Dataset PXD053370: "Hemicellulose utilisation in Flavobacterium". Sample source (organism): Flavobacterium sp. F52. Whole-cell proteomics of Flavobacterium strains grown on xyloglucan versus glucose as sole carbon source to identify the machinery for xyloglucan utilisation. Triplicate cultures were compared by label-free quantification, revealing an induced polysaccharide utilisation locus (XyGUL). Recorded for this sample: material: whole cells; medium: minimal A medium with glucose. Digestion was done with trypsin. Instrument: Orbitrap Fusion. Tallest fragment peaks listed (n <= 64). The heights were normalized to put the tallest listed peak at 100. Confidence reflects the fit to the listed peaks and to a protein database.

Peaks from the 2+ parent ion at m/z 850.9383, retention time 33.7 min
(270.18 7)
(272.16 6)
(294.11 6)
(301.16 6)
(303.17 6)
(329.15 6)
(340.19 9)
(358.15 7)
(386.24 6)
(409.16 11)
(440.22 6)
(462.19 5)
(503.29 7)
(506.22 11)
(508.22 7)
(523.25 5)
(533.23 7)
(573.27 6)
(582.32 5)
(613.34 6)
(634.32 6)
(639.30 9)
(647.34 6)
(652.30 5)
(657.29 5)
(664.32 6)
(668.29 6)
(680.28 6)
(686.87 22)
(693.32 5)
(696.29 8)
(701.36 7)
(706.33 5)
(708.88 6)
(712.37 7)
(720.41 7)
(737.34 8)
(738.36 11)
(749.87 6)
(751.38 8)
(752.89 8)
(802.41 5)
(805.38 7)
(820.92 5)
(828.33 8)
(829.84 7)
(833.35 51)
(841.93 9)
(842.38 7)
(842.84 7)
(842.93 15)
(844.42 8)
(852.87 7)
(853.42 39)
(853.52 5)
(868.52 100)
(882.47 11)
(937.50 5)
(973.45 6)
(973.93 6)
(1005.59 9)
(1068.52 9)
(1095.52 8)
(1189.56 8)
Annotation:
a3 301.16
y3 303.17
b3 329.15
internal-GYH 358.15
y7^2+ 386.24
y9^2+ 503.29
b5 533.23
y11^2+ 613.34
b11-H2O^2+ 634.32
y12^2+ 686.87
b6 696.29
y13^2+ 751.38
b7 833.35
precursor-H2O^2+ 841.93
y8 868.52
y9 1005.59
Shortlist:
* AQEFGYHPEIILAGR (99%)
Modified residues: none
Explained intensity: 42%
Backbone bonds with an ion: 8 of 14
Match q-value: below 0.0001
Observed mass: 1699.862 Da